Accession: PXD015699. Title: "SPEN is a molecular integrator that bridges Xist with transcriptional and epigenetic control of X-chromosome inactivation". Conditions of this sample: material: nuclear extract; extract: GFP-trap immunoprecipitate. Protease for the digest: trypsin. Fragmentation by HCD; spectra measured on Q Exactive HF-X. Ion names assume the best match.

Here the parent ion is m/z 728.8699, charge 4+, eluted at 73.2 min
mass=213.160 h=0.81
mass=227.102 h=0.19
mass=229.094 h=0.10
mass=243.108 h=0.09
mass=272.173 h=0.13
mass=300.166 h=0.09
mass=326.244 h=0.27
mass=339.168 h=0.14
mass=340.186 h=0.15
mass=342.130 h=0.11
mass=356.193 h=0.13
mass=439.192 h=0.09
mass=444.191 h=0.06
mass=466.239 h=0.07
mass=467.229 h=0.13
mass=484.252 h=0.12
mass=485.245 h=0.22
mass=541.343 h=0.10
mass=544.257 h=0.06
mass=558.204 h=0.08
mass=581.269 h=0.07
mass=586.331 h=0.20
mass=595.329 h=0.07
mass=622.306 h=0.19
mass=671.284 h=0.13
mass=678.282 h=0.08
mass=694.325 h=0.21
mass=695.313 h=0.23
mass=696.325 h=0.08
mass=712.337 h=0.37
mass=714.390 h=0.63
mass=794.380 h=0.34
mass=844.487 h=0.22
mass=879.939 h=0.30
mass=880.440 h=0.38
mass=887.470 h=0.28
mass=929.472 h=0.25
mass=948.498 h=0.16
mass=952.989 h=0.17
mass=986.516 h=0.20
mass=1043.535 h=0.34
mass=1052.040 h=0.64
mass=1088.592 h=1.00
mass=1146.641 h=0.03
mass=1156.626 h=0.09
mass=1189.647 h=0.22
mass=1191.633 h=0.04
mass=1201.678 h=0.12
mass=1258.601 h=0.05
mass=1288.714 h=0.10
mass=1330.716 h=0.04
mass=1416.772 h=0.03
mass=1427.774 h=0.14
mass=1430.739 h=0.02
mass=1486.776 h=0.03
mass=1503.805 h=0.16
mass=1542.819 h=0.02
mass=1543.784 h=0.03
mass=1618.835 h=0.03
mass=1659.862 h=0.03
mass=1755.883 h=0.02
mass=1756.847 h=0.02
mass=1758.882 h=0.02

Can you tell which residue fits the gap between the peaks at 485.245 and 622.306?
Here the gap is 137.061, a match for histidine (H) with its residue mass of 137.059.

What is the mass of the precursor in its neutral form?
The m/z less the proton mass (1.00728), all multiplied by 4, is 2911.450 Da.

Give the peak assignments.
  485.245 y4
  622.306 y5
  948.498 y8
  1189.647 y10
  595.329 y10^2
  1288.714 y11
  1416.772 y12
  1503.805 y13
  887.470 y16^2
  339.168 b3
  467.229 b4
  581.269 b6
  695.313 b7
  794.380 b8
  466.239 y8-NH3^2
  1486.776 y13-NH3
  678.282 b7-NH3
  229.094 int. GGN
  243.108 int. QGG
  356.193 int. NLQ

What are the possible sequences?
1. [Gln->pyro-Glu]-QNLQGGNVPTM[Oxidation]NGVSQVLQNVLHHSNK (0.99)

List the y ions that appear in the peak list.
y4, y5, y8, y10, y11, y12, y13 and y16.

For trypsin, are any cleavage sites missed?
The peptide contains none.

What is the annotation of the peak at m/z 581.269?
m/z 581.269 is assigned as b6, that is, the first 6 residues (QNLQGG), charge 1+.

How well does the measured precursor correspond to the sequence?
Calculated m/z: 728.8662; error: +5.0 ppm.